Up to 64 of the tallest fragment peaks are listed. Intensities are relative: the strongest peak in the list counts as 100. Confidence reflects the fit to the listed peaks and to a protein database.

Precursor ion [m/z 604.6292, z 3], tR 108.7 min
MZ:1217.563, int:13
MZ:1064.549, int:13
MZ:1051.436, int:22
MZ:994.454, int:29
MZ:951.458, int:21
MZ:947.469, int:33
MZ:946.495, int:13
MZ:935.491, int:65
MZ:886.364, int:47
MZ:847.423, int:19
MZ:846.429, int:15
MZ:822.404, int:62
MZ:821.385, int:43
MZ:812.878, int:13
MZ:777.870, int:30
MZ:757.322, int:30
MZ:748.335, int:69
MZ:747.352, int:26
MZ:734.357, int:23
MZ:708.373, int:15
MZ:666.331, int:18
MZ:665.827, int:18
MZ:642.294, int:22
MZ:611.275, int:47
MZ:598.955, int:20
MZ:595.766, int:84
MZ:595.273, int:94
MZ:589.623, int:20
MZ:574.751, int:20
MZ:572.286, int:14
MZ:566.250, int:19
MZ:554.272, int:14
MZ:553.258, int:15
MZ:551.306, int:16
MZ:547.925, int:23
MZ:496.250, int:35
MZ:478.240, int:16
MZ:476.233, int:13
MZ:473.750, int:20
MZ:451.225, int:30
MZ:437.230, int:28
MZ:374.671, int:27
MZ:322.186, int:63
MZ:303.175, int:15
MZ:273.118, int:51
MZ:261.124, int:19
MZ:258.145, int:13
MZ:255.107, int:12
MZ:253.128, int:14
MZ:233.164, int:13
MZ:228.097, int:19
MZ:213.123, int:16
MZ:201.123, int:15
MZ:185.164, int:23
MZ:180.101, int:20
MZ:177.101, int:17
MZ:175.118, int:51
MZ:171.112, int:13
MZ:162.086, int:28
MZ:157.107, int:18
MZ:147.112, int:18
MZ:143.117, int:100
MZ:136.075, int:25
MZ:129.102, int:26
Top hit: [+57.0215]-LSSHLQNNIHDFSSR (likely)
Precursor neutral mass: 1810.866 Da
Explained peaks:
143.117 → a(1)
157.107 → y(1)-H2O
171.112 → b(1)
175.118 → y(1)
258.145 → b(2)
374.671 → y(6)^2+
476.233 → b(8)^2+
478.240 → y(4)-H2O
496.250 → y(4)
547.925 → y(14)^3+
598.955 → precursor-NH3^3+
611.275 → y(5)
665.827 → y(11)^2+
666.331 → y(11)^2+ 13C
734.357 → y(12)^2+
748.335 → y(6)
777.870 → y(13)^2+
812.878 → y(14)-NH3^2+
821.385 → y(14)^2+
951.458 → b(8)
1064.549 → b(9)
1217.563 → y(10)

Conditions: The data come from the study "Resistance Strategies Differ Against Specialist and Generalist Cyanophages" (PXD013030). Experimental condition: organism: Synechococcus; treatment: cyanophage infection. enzyme=trypsin. Instrument = Q Exactive; fragmentation = HCD.